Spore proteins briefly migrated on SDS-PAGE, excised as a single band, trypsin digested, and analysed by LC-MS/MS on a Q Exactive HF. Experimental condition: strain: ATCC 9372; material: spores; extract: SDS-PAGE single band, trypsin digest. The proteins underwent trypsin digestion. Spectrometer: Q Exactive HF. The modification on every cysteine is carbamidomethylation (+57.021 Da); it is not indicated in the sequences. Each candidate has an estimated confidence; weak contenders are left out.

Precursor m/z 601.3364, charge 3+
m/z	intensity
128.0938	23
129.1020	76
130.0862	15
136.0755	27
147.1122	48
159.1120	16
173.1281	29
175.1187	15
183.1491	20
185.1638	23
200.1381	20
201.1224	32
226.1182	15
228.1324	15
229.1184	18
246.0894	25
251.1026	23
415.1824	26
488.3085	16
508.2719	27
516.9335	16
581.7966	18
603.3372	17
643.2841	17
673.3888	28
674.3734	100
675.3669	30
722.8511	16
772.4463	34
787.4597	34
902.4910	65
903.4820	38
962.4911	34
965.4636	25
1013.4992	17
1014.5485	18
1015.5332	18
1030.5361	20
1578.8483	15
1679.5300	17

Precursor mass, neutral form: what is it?
From (m/z − 1.00728) × 3 we get 1800.987 Da.

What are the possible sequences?
1) KKVETSVQDIADDLIK 99%

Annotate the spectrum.
  129.1020 b2^2
  130.0862 y1-NH3
  147.1122 y1
  200.1381 internal VQ-CO
  201.1224 internal VE-CO
  228.1324 internal VQ
  229.1184 internal VE
  415.1824 internal DIAD
  488.3085 y4
  508.2719 b9^2
  603.3372 y5
  673.3888 b6
  674.3734 y6
  772.4463 b7
  787.4597 y7
  902.4910 y8
  1013.4992 y9-NH3
  1015.5332 b9
  1030.5361 y9